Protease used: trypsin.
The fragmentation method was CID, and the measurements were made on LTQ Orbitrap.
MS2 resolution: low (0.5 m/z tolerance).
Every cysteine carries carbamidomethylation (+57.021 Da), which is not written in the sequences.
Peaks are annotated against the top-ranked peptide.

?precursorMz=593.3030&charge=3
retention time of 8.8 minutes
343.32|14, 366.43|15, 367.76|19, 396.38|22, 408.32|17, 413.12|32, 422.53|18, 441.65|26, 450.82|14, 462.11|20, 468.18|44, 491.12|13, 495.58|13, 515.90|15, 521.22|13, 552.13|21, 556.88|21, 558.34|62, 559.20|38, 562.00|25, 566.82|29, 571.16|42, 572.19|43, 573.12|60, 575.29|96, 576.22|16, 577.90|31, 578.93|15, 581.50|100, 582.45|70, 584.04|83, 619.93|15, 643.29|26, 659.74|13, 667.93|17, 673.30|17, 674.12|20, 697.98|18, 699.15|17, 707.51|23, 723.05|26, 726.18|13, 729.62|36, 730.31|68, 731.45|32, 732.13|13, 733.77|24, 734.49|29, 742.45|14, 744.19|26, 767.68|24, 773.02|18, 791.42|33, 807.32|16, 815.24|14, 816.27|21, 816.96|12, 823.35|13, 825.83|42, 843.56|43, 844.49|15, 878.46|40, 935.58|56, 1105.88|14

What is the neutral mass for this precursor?
1776.887 Da, from (m/z − 1.00728) × 3.

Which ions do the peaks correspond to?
[(422.53, "y7^2"), (450.82, "y8^2"), (462.11, "b4"), (468.18, "b9^2"), (558.34, "y10^2 or b5-H2O"), (791.42, "b7"), (843.56, "y7"), (844.49, "y7 13C"), (878.46, "b8"), (935.58, "b9")]

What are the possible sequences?
  [Acetyl]-M[Oxidation]SGQNSQSGELKRGLK, secure

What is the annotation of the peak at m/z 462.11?
At m/z 462.11 the ion is b4, which denotes the first 4 residues (MSGQ), charge 1+.

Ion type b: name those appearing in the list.
b4, b7, b8 and b9.

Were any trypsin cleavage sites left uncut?
Yes; the enzyme missed 2, after K12 and R13.